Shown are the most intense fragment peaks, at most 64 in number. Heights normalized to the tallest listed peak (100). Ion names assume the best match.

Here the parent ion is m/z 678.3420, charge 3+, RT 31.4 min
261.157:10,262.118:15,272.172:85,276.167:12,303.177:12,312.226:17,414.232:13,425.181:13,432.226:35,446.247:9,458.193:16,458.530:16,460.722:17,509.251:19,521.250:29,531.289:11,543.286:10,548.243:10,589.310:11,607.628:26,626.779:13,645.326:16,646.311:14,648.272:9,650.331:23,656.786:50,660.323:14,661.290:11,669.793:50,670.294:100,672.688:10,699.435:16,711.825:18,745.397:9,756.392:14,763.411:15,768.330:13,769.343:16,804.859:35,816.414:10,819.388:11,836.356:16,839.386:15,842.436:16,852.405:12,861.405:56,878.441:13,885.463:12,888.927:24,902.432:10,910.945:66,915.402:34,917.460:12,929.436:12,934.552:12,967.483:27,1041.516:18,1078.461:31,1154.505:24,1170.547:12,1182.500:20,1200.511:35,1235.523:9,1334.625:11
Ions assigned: 303.18 y3, 312.23 b3, 432.23 y4, 531.29 y5, 607.63 y18³⁺, 645.33 y19³⁺, 646.31 y6, 711.83 y14²⁺, 769.34 y15²⁺, 804.86 y16²⁺, 816.41 y8, 852.41 y17-H2O²⁺, 861.41 y17²⁺, 902.43 b9-H2O, 910.95 y18²⁺, 917.46 y9, 967.48 y19²⁺
Best candidate: VLVLADAAEPVTGIDVEGAR plus a calcium ion in place of two protons (+37.947 Da), site not determined [high]
Protein's organism: Myxococcus xanthus; Observed mass: 2032.004 Da

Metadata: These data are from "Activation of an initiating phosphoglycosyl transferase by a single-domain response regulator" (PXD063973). Material from Myxococcus xanthus DK 1622 was analysed. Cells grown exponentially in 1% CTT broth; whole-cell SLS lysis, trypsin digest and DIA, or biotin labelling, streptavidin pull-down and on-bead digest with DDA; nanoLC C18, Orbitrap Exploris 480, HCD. Conditions of this sample: strain: DK1622 background; material: cells. The peptides come from proteins digested with trypsin. Instrument: Orbitrap Exploris 480, HCD.